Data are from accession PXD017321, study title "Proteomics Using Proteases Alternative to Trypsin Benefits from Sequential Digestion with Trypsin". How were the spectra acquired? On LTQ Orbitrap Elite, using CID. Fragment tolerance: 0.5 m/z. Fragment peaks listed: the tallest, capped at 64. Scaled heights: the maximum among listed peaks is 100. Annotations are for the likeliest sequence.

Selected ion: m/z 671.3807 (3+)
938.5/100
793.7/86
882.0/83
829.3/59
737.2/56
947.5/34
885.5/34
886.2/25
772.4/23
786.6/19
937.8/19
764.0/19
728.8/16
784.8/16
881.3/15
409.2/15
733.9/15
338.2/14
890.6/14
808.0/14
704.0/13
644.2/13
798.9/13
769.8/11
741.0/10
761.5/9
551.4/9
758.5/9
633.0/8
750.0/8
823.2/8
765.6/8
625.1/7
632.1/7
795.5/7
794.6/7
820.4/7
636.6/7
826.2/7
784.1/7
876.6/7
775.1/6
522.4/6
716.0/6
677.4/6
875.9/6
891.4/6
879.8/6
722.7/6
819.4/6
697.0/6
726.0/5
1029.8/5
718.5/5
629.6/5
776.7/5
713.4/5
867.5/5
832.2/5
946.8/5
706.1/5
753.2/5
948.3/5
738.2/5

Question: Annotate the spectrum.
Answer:
| m/z | ion |
|---|---|
| 551.4 | y10++ |
| 737.2 | y13++ +EEL |
| 793.7 | y14++ +L |
| 829.3 | y15++ +A |
| 885.5 | y16++ +L |
| 677.4 | b12++ |
| 890.6 | b16++ |
| 947.5 | b17++ +I |
| 338.2 | b3-H2O+ |
| 409.2 | b4-H2O+ |
| 522.4 | b5-H2O+ |
| 882.0 | b16-H2O++ or b16-NH3++ |
| 938.5 | b17-H2O++ or b17-NH3++ |

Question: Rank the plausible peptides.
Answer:
* EILALEELTGRKEPTVIT (99%)

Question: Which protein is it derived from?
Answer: Phosphoglucomutase (SPBC32F12.10, O74374), residues 537 to 554.